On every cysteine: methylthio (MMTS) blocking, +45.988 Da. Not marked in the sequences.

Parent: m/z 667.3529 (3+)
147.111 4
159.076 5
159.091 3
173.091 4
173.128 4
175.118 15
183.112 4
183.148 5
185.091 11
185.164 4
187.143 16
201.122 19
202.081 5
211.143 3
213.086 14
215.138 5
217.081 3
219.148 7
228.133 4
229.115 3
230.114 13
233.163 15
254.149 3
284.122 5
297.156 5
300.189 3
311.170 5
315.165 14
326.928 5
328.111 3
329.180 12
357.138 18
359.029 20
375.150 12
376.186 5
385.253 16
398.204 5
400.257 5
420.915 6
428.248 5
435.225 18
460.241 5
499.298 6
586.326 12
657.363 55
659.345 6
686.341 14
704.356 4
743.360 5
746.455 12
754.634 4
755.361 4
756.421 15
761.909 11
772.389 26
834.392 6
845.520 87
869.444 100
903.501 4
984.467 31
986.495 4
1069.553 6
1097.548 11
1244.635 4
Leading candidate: ISNITQVFIDPDASNPIR
Probability: 99%
PTMs: none
Molecular formula: C88H142N24O29
Calculated mass: 1999.0375 Da
Error: -0.3 ppm
Share of listed intensity explained: 63%
Observed mass: 1999.037 Da
Residues the ladder does not order: I1-S2, T5-Q6, D12-A13, P16-I17
Fragment ions: y1 (175.12); y3 (385.25); y4 (499.30); y5 (586.33); y7 (772.39); y8 (869.44); y8 2+ (435.23); y9 (984.47); y10 (1097.55); y11 (1244.64); b2 (201.12); b3 (315.17); b4 (428.25); b6 (657.36); b7 (756.42); b8 (903.50); y7-NH3 (755.36); b2-H2O (183.11); b3-H2O (297.16); a2 (173.13); int AS (159.08); int PI-CO (183.15); int DP-CO (185.09); int IT-CO (187.14); int SN (202.08); int PI (211.14); int DP (213.09); int IT (215.14); int NI (228.13); int ID (229.12); int TQ (230.11); int PDA (284.12); int NIT-H2O (311.17); int DPD (328.11); int NIT (329.18); int FID (376.19)

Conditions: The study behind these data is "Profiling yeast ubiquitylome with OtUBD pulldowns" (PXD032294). This one is from Saccharomyces cerevisiae. Recorded for this sample: material: whole cell lysate, affinity pulldown eluate; medium: YPD; time: mid-exponential phase. The peptides come from proteins digested with trypsin. MS used: Q Exactive.